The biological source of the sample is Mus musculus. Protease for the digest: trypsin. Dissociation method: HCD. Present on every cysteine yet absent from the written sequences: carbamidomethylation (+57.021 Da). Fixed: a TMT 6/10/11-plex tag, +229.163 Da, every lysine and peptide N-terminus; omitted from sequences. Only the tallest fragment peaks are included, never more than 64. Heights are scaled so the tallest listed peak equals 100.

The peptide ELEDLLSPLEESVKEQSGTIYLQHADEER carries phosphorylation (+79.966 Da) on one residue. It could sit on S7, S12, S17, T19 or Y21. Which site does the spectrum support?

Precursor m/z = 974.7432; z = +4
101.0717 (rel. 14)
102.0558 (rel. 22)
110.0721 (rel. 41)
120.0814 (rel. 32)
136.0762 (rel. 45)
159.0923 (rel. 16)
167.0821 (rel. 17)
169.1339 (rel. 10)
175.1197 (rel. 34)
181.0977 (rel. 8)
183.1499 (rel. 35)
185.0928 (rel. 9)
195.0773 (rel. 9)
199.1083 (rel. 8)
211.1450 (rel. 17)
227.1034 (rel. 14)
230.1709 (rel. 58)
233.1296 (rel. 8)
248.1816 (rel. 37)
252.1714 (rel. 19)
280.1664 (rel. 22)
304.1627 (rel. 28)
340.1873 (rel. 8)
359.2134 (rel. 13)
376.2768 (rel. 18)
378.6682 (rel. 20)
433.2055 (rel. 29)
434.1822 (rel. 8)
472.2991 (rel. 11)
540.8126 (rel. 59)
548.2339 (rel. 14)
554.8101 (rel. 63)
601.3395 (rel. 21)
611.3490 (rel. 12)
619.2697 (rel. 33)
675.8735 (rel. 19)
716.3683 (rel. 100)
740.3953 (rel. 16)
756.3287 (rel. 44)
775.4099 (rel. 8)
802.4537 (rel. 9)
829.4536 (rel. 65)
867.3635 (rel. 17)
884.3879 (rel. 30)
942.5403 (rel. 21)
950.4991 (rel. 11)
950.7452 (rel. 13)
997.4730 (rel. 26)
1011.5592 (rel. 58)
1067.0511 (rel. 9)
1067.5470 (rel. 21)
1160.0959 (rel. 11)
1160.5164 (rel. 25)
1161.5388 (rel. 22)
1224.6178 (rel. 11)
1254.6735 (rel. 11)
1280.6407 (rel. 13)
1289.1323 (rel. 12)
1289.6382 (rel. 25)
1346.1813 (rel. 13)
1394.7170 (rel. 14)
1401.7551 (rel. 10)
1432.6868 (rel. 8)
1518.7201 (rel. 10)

Modification at S7 explains y18++ at 1160.0959 and y20++ at 1289.1323; modification at S12 does not. S7 fits y18++ at 1160.0959, y20++ at 1289.1323 and y13 at 1518.7201; the alternative, S17, fails to. For y18++ at 1160.0959, y19++ at 1224.6178 and y20++ at 1289.1323, S7 gives a match and placement on T19 gives none. So it is S7: ELEDLLS[Phospho]PLEESVKEQSGTIYLQHADEER.

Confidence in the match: 99%
Interpreted peaks:
b4	716.3683
b5	829.4536
whole tag	230.1709
b7-H3PO4	1011.5592
imm. Y	136.0762
y6	756.3287
imm. H	110.0721
internal-PL-CO	183.1499
y1	175.1197
y5	619.2697
y7	884.3879
y3	433.2055
y2	304.1627
y8	997.4730
y20++ 13C	1289.6382
imm. E	102.0558
b3	601.3395
b6	942.5403
y16++ 13C	1067.5470
y6++	378.6682
y7-NH3	867.3635
internal-PL	211.1450
imm. Q	101.0717
y4	548.2339
b1	359.2134
y20++	1289.1323
y19++	1224.6178
b2	472.2991
y18++	1160.0959
y13	1518.7201
y16++	1067.0511
y7-NH3++	434.1822
internal-PLE	340.1873